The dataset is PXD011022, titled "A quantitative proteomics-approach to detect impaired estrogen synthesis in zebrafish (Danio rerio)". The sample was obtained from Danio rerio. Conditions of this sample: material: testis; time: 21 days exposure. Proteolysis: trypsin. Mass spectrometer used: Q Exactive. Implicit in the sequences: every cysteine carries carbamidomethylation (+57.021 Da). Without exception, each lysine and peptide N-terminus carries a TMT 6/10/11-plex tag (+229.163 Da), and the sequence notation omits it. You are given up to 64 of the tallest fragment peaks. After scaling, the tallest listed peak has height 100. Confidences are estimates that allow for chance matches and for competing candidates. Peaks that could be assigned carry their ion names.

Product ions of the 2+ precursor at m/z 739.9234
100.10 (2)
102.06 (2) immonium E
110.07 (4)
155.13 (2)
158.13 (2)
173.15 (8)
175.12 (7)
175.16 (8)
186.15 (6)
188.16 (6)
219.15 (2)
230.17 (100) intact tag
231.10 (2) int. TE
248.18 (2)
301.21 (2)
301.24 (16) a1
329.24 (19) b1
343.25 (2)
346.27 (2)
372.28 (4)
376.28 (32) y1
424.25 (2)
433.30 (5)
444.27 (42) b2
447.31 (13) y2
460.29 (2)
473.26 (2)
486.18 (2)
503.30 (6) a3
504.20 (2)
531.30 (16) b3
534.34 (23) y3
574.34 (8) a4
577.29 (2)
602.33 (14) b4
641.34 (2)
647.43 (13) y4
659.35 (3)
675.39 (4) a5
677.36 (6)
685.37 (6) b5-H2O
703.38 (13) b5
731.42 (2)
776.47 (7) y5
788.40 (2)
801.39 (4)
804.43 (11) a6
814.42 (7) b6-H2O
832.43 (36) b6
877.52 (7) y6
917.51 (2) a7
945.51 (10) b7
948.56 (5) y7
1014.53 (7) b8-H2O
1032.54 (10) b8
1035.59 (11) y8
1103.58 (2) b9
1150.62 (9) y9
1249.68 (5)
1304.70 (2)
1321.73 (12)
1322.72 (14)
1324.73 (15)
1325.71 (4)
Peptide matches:
- VDSATEISAK [secure]
Monoisotopic mass: 1477.8394 Da
Precursor mass error: -4.8 ppm
Share of listed intensity explained: 76%
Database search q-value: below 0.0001
Protein: Prothymosin alpha-B (ptmab, A5PLC8)
Protein's organism: Danio rerio
Order not fixed by the main ion series: none